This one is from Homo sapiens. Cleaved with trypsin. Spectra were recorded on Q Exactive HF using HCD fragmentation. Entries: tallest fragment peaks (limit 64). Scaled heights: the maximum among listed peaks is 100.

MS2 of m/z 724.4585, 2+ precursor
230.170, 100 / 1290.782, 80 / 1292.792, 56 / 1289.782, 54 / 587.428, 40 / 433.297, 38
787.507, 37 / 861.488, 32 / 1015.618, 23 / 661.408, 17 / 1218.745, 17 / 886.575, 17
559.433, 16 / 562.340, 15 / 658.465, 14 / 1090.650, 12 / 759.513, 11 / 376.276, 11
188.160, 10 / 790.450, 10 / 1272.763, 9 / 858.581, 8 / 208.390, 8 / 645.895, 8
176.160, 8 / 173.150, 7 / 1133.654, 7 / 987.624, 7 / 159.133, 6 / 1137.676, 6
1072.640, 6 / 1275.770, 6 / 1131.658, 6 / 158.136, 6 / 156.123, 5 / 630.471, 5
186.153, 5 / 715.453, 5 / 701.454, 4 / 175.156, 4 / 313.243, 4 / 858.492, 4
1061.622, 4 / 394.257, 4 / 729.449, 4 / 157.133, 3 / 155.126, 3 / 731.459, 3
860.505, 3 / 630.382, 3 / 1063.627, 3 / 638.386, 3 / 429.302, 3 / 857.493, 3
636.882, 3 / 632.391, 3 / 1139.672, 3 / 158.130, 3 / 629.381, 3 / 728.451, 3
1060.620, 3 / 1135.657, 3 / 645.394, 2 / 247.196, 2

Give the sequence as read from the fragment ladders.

The precursor m/z of 724.4585 at charge 2+ translates to a neutral mass of 1446.902 Da.

y ions in order from the C-terminus, measured from water plus a proton (19.018):
y1 376.276: +357.258 = K(+229.16)
y2 433.297: +57.021 = G
y3 562.340: +129.043 = E
y4 661.408: +99.068 = V
y5 790.450: +129.042 = E
y6 861.488: +71.038 = A
From the final y ion to the full peptide (MH+): 586.42 = K(+229.16) with the terminal +229.16

Beginning at a proton (1.007), read the b ions from the N-terminus:
b1 587.428: +586.421 = K(+229.16) with the terminal +229.16
b2 658.465: +71.037 = A
b3 787.507: +129.042 = E
b4 886.575: +99.068 = V
b5 1015.618: +129.043 = E
b6 1072.640: +57.022 = G
Mass difference, last b ion to MH+ minus H2O: 357.26 = K(+229.16)

Match: [TMT6plex]-K[TMT6plex]AEVEGK[TMT6plex], calculated mass 1446.901 Da.

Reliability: 99%
Peak labels:
ion	m/z
tag ion	230.170
y1	376.276
y2	433.297
a1	559.433
y3	562.340
b1	587.428
a2	630.471
b2	658.465
y4	661.408
parent-H2O(2+)	715.453
a3	759.513
b3	787.507
y5	790.450
a4	858.581
y6	861.488
b4	886.575
a5	987.624
b5	1015.618
b6	1072.640